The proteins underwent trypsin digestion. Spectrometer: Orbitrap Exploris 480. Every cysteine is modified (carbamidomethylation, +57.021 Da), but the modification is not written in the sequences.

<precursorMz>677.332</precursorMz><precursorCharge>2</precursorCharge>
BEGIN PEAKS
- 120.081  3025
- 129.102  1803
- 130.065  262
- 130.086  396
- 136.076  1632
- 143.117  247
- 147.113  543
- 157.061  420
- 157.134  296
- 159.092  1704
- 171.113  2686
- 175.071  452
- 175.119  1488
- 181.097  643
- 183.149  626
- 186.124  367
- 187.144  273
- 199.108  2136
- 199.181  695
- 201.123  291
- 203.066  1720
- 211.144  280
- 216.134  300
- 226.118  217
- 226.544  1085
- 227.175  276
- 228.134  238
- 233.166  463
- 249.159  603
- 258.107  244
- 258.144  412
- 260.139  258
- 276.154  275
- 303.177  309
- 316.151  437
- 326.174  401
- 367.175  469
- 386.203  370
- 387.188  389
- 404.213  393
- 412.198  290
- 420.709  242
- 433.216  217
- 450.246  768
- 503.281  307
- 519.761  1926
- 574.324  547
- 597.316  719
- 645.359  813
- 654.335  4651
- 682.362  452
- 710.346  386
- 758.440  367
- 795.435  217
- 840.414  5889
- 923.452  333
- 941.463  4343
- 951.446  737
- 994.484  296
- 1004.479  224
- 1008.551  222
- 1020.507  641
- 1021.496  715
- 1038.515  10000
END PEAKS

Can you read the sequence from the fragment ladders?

Precursor at m/z 677.332 and 2+, hence neutral mass 1352.649 Da.

y series from the C-terminal end, starting value H2O + H+ (19.018):
y1 175.119: +156.101 = R
y2 303.177: +128.058 = Q
y3 450.246: +147.069 = F
y4 597.316: +147.070 = F
y5 654.335: +57.019 = G
y6 840.414: +186.079 = W
y7 941.463: +101.049 = T
y8 1038.515: +97.052 = P
Interval from the last y ion to the full peptide (MH+): 315.14 = a gap that may be E + W (this step gives no order)

Stepping through the b ions from the N-terminus, beginning from a proton (1.007):
b2 203.066: +202.059 = a gap that may be A + M, or D + S (this step gives no order)
b3 316.151: +113.085 = L/I

What the steps support is (202.059 Da)LPTWGFFQR; they leave the rest open. Read L as L or I.

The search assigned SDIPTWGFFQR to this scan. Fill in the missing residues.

Gap 202.059 -> SD (202.059)
The peptide's calculated mass is 1352.651 Da.

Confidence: very high, 99%
Labelled peaks: y8 = 1038.52, y6 = 840.41, y5 = 654.34, y7 = 941.46, F immonium = 120.08, int PT-CO = 171.11, int PT = 199.11, y8^2 = 519.76, b2 = 203.07, W immonium = 159.09, y1 = 175.12, y3 = 450.25, y4 = 597.32, y8-NH3 = 1021.50, int PT-H2O = 181.10, y8-H2O = 1020.51, int IP-CO = 183.15, a2 = 175.07, b3 = 316.15, int DIP = 326.17, y7-H2O = 923.45, y2 = 303.18, y6-NH3^2 = 412.20, int IP = 211.14, y6^2 = 420.71, y3-NH3 = 433.22